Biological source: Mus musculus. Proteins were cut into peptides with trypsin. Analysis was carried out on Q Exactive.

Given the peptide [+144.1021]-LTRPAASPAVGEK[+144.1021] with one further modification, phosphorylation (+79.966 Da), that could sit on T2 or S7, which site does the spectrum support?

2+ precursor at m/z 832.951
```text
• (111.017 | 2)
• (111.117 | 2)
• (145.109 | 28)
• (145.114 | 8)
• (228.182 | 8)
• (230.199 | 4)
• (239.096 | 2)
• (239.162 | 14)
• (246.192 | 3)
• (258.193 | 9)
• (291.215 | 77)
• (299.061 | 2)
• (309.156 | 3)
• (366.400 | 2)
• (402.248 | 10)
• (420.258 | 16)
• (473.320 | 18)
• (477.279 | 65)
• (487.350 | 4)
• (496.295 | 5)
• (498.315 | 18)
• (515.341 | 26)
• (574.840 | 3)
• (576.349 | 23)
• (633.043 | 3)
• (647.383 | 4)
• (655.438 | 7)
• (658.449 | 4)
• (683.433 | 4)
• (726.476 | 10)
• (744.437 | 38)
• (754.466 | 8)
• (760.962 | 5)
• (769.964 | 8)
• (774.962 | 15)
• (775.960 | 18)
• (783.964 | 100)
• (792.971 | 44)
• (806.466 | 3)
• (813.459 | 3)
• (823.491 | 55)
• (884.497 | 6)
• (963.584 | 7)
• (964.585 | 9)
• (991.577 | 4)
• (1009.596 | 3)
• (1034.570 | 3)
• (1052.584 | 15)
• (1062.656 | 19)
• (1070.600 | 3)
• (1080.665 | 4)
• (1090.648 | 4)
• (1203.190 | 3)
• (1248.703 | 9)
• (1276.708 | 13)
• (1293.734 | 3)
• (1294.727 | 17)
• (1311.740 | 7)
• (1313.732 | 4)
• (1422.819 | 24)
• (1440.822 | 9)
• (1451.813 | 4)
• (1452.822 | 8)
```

With the modification at S7, the peptide reads [+144.1021]-LTRPAAS[+79.9663]PAVGEK[+144.1021]. The ions b(3) at 515.341, b(5) at 683.433 and b(6) at 754.466 fit S7 and not T2.

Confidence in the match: firm
Fragment annotation: whole tag 145.109; a(1) 230.199; b(1) 258.193; y(1) 291.215; y(2)-18 402.248; y(2) 420.258; y(3) 477.279; a(3) 487.350; b(9)-98(2+) 496.295; b(3)-17 498.315; b(3) 515.341; y(4) 576.349; y(5) 647.383; a(5) 655.438; b(5) 683.433; a(6) 726.476; y(6) 744.437; b(6) 754.466; precursor-98(2+) 783.964; y(7)-98 813.459; b(7)-98 823.491; y(8)-98 884.497; b(9)-98 991.577; y(10)-98 1052.584; b(10)-98 1090.648; b(12)-98 1276.708